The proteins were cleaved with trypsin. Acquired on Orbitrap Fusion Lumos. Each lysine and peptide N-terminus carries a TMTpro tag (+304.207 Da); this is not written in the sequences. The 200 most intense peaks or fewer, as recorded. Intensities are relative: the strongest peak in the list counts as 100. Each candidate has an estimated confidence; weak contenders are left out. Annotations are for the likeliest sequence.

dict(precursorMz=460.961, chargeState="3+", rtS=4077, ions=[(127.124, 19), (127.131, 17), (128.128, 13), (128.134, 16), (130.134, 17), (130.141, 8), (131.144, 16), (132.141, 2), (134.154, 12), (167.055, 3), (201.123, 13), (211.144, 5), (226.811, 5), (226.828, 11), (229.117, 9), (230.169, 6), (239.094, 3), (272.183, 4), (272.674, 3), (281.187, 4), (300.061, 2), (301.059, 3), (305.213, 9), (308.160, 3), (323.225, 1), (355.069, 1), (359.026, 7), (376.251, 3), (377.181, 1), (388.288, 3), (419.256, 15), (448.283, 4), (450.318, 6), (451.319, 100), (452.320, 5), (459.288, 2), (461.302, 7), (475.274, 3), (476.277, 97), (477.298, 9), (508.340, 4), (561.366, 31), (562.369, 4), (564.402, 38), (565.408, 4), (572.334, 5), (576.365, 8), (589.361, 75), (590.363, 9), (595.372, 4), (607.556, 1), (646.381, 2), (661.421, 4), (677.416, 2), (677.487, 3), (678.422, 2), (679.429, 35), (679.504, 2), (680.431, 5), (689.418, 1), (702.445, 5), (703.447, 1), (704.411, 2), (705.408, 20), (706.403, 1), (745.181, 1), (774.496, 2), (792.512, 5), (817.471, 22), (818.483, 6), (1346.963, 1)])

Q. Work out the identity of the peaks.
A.
451.319  y1
564.402  y2
679.429  y3
792.512  y4
419.256  b1
476.277  b2
589.361  b3
702.445  b4
817.471  b5
661.421  y3-H2O
774.496  y4-H2O
572.334  b3-NH3
448.283  a2
561.366  a3
201.123  internal ID-CO
229.117  internal ID
305.213  cleaved tag
127.124  tag reporter
127.131  tag reporter
128.128  tag reporter
128.134  tag reporter
130.134  tag reporter
130.141  tag reporter
131.144  tag reporter
132.141  tag reporter
134.154  tag reporter
452.320  y1 13C
562.369  a3 13C
565.408  y2 13C
590.363  b3 13C
680.431  y3 13C
703.447  b4 13C

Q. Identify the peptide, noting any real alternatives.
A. NGIIDLK - almost certain

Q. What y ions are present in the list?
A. y1, y2, y3 and y4.